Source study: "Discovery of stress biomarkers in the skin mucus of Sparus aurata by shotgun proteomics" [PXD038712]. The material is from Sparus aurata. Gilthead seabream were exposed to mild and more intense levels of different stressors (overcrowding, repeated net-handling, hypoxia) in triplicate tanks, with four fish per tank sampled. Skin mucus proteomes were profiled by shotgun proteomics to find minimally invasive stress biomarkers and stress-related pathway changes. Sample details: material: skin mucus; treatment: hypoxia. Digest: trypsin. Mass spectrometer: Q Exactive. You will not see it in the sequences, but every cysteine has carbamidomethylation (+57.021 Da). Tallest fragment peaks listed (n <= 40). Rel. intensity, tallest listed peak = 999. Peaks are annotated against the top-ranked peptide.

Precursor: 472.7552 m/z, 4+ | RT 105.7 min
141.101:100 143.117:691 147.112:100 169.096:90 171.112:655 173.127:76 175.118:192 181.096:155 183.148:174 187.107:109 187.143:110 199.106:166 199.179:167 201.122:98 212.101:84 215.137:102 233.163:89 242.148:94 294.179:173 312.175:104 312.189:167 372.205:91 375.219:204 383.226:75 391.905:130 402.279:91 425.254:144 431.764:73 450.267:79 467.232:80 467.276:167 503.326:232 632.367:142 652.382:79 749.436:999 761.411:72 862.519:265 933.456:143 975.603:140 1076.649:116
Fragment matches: y1 = 147.112, y3 = 402.279, y4 = 503.326, y5 = 632.367, y6 = 761.411, y8 = 933.456, y8 2+ = 467.232, y6-H2O 2+ = 372.205, a2 = 183.148
Peptide: PLKPMQFLGDEETVRK
Probability: 90%
Next best: n/a
Modifications: none
Precursor error: -0.4 ppm
Matched intensity: 16%
Bond coverage: 6 of 15
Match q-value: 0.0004
From protein: Phosphoglycerate mutase (LOC115596456, A0A671YQM0)
Organism: Sparus aurata
Precursor neutral mass: 1886.992 Da